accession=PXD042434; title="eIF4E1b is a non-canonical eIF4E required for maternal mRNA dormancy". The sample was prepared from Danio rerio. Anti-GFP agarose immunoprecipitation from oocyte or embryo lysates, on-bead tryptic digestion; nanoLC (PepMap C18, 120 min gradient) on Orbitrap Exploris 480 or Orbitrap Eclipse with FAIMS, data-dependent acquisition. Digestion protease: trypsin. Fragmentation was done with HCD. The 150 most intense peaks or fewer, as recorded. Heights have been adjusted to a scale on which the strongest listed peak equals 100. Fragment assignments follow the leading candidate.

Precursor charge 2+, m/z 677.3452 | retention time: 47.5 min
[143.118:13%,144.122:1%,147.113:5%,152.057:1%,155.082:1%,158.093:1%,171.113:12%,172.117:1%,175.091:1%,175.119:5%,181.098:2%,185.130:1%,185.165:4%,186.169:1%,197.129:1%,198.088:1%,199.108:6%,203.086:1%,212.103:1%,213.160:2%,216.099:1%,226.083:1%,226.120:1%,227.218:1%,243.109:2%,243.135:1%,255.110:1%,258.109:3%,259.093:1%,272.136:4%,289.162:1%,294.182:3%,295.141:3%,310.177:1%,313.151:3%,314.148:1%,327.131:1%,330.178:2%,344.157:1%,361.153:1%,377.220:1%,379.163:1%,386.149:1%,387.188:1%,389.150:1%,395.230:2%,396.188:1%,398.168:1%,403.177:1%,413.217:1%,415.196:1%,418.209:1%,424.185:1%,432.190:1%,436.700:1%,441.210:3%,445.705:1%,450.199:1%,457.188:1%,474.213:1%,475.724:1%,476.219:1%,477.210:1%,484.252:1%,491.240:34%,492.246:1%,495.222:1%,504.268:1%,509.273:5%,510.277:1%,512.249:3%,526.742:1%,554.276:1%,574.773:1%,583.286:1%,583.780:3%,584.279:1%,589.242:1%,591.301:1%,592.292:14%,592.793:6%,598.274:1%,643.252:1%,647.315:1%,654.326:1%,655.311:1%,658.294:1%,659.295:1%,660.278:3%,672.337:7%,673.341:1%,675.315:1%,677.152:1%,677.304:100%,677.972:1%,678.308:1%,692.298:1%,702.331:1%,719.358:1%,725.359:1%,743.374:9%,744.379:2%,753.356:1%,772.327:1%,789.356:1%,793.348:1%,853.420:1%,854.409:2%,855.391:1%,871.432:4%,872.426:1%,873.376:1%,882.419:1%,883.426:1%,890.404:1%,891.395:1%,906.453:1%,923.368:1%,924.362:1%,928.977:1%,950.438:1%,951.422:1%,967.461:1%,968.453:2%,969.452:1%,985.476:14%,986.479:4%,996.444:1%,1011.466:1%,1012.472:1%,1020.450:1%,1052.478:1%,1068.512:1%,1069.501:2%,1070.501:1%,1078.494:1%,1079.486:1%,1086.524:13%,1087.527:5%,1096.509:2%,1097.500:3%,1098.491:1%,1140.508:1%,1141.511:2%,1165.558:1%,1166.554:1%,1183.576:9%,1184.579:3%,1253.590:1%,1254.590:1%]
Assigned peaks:
* 143.118 = a2
* 144.122 = a2 13C
* 147.113 = y1
* 171.113 = b2
* 172.117 = b2 13C
* 181.098 = internal-PT-18
* 197.129 = internal-VP
* 198.088 = internal-TN-18
* 199.108 = internal-PT
* 216.099 = internal-TN
* 243.109 = internal-NQ
* 294.182 = y2
* 295.141 = internal-PTN-18
* 313.151 = internal-PTN
* 314.148 = internal-NQA
* 344.157 = internal-TNQ
* 361.153 = internal-YNT-18
* 377.220 = y3-18
* 379.163 = internal-YNT
* 395.230 = y3
* 415.196 = internal-TNQA
* 441.210 = internal-PTNQ
* 450.199 = internal-AYNT
* 477.210 = internal-NQAY
* 509.273 = y4
* 510.277 = y4 13C
* 512.249 = internal-PTNQA
* 583.286 = y10-18^2
* 583.780 = y10-17^2
* 584.279 = y10-17^2 13C
* 592.292 = y10^2
* 592.793 = y10^2 13C
* 654.326 = y5-18
* 655.311 = y5-17
* 672.337 = y5
* 673.341 = y5 13C
* 675.315 = internal-PTNQAY
* 725.359 = y6-18
* 743.374 = y6
* 744.379 = y6 13C
* 853.420 = y7-18
* 854.409 = y7-17
* 871.432 = y7
* 967.461 = y8-18
* 968.453 = y8-17
* 969.452 = y8-17 13C
* 985.476 = y8
* 986.479 = y8 13C
* 1068.512 = y9-18
* 1069.501 = y9-17
* 1070.501 = y9-17 13C
* 1086.524 = y9
* 1087.527 = y9 13C
* 1165.558 = y10-18
* 1166.554 = y10-17
* 1183.576 = y10
* 1184.579 = y10 13C
Top hit: AVPTNQAYNTFK (confident, 99%)
Monoisotopic mass: 1352.6725 Da
Matched intensity: 46%
Backbone bonds with an ion: 10 of 11
Source protein: Si:dkey-46g23.5 (a2m3e, F1QS86)
Residues: 693-704
Protein's organism: Danio rerio
Order not fixed by the main ion series: A1-V2